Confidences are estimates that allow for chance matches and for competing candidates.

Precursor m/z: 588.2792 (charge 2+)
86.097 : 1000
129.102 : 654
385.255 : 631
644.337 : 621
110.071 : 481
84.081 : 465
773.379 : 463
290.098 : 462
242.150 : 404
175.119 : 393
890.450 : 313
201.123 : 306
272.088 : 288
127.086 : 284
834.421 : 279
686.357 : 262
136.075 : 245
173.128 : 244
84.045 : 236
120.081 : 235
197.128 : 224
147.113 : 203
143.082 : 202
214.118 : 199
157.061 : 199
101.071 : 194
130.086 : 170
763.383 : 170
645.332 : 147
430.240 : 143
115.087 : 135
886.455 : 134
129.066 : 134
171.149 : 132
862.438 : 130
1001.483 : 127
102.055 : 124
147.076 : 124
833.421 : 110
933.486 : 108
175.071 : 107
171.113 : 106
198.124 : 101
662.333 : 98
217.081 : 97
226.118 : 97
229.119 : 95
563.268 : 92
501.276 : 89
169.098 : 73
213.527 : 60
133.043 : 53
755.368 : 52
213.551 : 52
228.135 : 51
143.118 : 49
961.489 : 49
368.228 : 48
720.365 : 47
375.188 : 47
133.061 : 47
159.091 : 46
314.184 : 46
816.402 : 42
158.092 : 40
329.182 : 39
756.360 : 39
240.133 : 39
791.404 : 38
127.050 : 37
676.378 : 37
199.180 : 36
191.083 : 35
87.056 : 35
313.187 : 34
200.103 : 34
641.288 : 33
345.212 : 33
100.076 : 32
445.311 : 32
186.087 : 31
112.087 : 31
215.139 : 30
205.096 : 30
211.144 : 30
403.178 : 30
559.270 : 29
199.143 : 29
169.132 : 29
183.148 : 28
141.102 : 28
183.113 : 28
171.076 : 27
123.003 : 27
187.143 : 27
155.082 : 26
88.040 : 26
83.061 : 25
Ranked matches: {"SSDLEGSDPIR": "99%"}
PTMs: none | Molecular formula: C47H78N14O21 | Theoretical neutral mass: 1174.5466 Da | Backbone bonds with an ion: 6 of 10 | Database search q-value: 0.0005 | Source protein: RHD domain-containing protein (DPMN_096311, A0A9D4L9H9) | Organism: Dreissena polymorpha | Observed mass: 1174.544 Da
Fragment ions: {"86.097": "immonium L/I", "385.255": "y3", "644.337": "y6", "773.379": "y7", "290.098": "b3", "175.119": "y1", "272.088": "b3-H2O", "84.045": "immonium E-H2O", "157.061": "b2-H2O", "886.455": "y8", "1001.483": "y9", "102.055": "immonium E", "147.076": "a2", "175.071": "b2", "755.368": "y7-H2O", "368.228": "y3-NH3", "375.188": "a4", "158.092": "y1-NH3", "756.360": "y7-NH3", "112.087": "immonium R-NH3", "403.178": "b4", "88.040": "immonium D"}

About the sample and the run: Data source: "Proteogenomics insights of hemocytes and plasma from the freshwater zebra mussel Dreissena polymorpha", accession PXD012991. Material from Dreissena polymorpha was analysed. Proteins were digested with trypsin. The measurements were made on Q Exactive.